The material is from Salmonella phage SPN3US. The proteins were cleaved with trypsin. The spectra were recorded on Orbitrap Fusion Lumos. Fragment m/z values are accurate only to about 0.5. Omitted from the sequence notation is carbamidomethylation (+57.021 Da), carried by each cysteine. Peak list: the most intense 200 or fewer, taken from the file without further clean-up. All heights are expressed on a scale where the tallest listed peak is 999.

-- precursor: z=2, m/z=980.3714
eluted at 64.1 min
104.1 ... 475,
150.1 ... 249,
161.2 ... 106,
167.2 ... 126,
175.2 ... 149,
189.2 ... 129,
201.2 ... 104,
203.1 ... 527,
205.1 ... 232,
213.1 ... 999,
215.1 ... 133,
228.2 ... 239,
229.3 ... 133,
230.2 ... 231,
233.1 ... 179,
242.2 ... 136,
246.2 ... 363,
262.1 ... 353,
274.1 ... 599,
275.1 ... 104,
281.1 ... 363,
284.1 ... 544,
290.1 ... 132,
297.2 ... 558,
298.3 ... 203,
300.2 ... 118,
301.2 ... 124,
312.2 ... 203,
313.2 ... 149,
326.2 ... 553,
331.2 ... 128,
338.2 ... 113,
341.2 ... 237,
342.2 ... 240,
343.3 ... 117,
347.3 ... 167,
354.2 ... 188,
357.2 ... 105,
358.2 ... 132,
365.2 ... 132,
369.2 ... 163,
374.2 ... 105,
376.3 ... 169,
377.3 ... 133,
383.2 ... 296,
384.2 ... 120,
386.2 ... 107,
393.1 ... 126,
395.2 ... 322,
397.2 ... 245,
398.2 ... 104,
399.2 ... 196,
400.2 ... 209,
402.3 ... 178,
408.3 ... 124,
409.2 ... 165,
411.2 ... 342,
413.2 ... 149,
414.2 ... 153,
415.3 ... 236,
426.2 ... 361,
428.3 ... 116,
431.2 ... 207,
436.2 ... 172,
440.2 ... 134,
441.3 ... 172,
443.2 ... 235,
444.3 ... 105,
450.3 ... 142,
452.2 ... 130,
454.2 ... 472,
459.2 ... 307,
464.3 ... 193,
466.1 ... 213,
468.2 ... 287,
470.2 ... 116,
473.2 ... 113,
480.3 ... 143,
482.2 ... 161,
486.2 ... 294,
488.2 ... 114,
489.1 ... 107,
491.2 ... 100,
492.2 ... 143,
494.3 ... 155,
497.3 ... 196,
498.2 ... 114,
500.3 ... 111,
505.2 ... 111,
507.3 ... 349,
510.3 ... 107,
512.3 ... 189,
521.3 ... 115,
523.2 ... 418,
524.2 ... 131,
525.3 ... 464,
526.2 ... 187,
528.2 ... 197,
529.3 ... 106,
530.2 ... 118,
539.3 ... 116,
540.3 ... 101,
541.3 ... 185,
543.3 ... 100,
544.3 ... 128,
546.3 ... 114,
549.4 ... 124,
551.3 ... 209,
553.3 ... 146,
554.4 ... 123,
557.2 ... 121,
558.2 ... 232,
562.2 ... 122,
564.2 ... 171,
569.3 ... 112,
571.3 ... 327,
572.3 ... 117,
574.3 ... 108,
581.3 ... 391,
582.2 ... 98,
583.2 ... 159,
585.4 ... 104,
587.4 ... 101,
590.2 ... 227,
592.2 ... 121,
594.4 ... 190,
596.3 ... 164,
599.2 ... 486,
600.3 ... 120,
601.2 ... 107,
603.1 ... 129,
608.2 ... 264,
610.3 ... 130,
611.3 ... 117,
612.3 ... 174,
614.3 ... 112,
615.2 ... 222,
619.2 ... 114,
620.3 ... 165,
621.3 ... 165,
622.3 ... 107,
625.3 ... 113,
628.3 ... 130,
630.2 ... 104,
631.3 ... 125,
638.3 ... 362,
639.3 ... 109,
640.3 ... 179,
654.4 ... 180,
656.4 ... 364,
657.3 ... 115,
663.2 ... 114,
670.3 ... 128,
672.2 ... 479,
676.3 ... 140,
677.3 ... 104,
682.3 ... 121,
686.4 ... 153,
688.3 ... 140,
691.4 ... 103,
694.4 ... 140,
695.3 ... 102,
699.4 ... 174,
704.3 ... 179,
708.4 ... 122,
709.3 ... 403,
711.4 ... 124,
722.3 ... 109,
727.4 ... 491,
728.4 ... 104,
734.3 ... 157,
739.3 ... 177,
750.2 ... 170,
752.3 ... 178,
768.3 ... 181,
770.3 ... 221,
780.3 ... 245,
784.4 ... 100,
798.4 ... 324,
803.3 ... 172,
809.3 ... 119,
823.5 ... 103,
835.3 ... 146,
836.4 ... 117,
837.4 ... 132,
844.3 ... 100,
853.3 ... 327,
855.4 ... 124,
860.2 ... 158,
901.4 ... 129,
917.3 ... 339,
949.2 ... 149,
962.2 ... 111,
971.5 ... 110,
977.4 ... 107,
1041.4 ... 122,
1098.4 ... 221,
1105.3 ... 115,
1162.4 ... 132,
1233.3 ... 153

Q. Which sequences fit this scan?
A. SDAPDLGAAGGMGGMGGM[Oxidation]GGM[Oxidation]M
Confidence: 0.95
Other possibilities: SDAPDLGAAGGMGGMGGM[Oxidation]GGMM[Oxidation] (prob. 0.05)
Localization is not certain.

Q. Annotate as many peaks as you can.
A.
mz,ion
104.1,imm(M)
150.1,y1
203.1,b2
246.2,a3
274.1,b3
297.2,y2
354.2,y3
411.2,y4
468.2,b5-H2O
486.2,b5
558.2,y5
571.3,a6
581.3,b6-H2O
582.2,b6-H2O+i
599.2,b6
600.3,b6+i
615.2,y6
628.3,a7
638.3,b7-H2O
639.3,b7-H2O+i
656.4,b7
657.3,b7+i
672.2,y7
699.4,a8
709.3,b8-H2O
727.4,b8
728.4,b8+i
780.3,b9-H2O
798.4,b9
803.3,y8
837.4,b10-H2O
855.4,b10
860.2,y9
917.3,y10
971.5,p-H2O(2+)
1105.3,y12
1162.4,y13
1233.3,y14

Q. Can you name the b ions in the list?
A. b2, b3, b5, b6, b7, b8, b9 and b10.

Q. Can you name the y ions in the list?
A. y1, y2, y3, y4, y5, y6, y7, y8, y9, y10, y12, y13 and y14.